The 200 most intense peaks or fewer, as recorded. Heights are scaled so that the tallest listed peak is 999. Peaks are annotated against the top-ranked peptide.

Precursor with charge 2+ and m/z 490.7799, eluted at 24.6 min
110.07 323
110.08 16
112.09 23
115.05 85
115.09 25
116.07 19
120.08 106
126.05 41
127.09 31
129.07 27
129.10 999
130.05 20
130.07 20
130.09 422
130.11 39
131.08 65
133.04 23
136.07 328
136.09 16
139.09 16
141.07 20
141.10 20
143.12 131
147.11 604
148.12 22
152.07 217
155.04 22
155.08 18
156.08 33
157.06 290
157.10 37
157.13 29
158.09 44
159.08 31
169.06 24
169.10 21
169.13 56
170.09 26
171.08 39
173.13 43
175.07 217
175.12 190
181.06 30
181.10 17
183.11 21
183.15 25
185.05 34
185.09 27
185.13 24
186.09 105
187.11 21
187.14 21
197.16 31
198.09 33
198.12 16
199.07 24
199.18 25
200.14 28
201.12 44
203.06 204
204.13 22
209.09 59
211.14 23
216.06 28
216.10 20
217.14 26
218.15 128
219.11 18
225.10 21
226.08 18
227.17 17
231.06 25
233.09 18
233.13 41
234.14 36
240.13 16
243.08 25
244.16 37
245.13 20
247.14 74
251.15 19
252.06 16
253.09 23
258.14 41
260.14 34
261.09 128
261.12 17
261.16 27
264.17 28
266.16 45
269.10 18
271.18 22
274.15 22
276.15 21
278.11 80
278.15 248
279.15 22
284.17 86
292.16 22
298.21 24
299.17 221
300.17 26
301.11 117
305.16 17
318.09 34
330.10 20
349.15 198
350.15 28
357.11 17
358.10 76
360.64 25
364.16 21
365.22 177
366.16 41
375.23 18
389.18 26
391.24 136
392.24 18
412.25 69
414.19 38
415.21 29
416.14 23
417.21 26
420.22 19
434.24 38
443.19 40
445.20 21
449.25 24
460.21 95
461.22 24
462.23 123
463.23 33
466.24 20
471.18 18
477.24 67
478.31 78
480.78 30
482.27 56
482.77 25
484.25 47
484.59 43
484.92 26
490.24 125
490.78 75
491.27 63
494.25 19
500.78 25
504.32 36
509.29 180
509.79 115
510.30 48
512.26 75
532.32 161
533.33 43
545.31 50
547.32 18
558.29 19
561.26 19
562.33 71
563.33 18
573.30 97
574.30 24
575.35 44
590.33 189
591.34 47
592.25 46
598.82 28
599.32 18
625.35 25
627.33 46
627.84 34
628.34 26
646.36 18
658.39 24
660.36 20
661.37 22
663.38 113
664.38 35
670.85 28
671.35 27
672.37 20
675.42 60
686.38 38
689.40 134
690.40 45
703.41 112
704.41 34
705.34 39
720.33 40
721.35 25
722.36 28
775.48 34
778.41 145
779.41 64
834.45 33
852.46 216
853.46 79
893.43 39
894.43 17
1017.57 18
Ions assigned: 147.11 (y1 +K), 278.15 (y2 +M), 391.24 (y3 +I), 504.32 (y4 +I), 575.35 (y5 +A), 689.40 (y6 +N), 852.46 (y7 +Y), 292.16 (b2 +KY), 477.24 (b4 +NA), 590.33 (b5 +I), 703.41 (b6 +I), 834.45 (b7 +M), 129.10 (y1-H2O), 130.09 (y1-NH3), 260.14 (y2-H2O), 261.12 (y2-NH3), 672.37 (y6-NH3), 274.15 (b2-H2O), 389.18 (b3-NH3), 460.21 (b4-NH3), 573.30 (b5-NH3), 686.38 (b6-NH3), 264.17 (a2), 449.25 (a4), 562.33 (a5), 482.27 (precursor-NH3(2+)), 490.78 (precursor(2+)), 298.21 (int(AII)), 299.17 (int(NAI)), 349.15 (int(YNA)), 412.25 (int(NAII)), 462.23 (int(YNAI)), 136.07 (Imm-Y), 148.12 (y1+i), 279.15 (y2+i), 300.17 (int(NAI)+i), 350.15 (int(YNA)+i), 392.24 (y3+i), 461.22 (b4-NH3+i), 463.23 (int(YNAI)+i), 574.30 (b5-NH3+i), 690.40 (y6+i), 704.41 (b6+i), 853.46 (y7+i)
Assignment: KYNAIIMK [99%]
Modified residues: none
Elemental formula: C45H77N11O11S
Matched intensity: 41%
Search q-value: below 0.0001
Precursor neutral mass: 979.545 Da

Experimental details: Peptides were produced with trypsin as the protease. MS2 spectra: HCD, acquired on Orbitrap Exploris 480.